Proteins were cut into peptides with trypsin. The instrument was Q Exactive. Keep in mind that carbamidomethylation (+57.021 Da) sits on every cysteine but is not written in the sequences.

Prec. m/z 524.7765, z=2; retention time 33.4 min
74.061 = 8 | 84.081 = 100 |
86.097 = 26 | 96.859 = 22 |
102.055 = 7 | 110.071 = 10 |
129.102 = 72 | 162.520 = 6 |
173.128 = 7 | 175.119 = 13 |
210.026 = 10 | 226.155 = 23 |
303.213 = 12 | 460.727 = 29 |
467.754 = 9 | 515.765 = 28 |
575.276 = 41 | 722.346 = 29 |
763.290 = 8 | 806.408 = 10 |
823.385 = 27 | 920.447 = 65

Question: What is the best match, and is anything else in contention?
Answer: KPTFPESSR, almost certain

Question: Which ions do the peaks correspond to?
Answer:
175.119 → y1
575.276 → y5
722.346 → y6
920.447 → y8
460.727 → y8(2+)
226.155 → b2
515.765 → prec-H2O(2+)
74.061 → imm T
84.081 → imm K-NH3
102.055 → imm E

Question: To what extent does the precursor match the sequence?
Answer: Theory gives m/z 524.7747; the error is then +3.4 ppm.